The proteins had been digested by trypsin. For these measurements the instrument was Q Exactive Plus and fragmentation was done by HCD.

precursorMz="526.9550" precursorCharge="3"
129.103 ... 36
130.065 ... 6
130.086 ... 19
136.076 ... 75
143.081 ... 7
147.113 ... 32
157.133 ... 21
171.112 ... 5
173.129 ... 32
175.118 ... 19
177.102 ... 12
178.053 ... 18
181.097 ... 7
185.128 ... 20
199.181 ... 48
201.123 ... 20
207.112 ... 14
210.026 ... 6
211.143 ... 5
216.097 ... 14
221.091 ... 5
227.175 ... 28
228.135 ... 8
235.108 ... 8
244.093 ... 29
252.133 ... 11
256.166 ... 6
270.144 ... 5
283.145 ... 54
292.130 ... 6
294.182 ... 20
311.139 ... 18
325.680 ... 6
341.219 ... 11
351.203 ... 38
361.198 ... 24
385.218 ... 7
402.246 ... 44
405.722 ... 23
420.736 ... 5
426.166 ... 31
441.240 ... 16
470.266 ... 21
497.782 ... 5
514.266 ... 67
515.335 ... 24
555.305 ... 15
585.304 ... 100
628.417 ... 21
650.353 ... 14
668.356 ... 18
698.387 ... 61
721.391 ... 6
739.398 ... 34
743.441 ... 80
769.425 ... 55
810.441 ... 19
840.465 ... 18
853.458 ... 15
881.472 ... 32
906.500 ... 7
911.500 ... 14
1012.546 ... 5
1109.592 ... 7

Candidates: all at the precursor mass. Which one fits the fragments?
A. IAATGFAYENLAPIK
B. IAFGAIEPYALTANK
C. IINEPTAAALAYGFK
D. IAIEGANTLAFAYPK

C, IINEPTAAALAYGFK. Matching b and y ions: 3 for A, 2 for B, 21 for C and 3 for D.

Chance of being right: 0.99
Fragment ions: y5 (585.304) | Y immonium (136.076) | y4 (514.266) | y6 (698.387) | y7 (769.425) | a2 (199.181) | y3 (351.203) | y1-H2O (129.103) | b7 (739.398) | b9 (881.472) | y1 (147.113) | int. NE (244.093) | b2 (227.175) | int. AL-CO (157.133) | b4 (470.266) | int. AL (185.128) | y2 (294.182) | b8 (810.441) | y1-NH3 (130.086) | b6 (668.356) | y8 (840.465) | y11^2 (555.305) | int. AY-CO (207.112) | int. NE-CO (216.097) | y9 (911.500) | b6-H2O (650.353) | b3 (341.219) | int. PTA-H2O (252.133) | int. IN (228.135) | int. AY (235.108) | int. AA (143.081) | y11 (1109.592) | y7^2 (385.218) | int. AYG (292.130) | int. AAL (256.166) | b7-H2O (721.391) | y8^2 (420.736) | int. YG (221.091) | int. PTA (270.144) | y10 (1012.546)
Probable co-eluting peptide: FYDILGVAR, charge 2, m/z 527.29; its peaks: y1 (175.118) | b2 (311.139) | y4 (402.246) | b3 (426.166) | y5 (515.335) | y6 (628.417) | y7 (743.441) | y8 (906.500)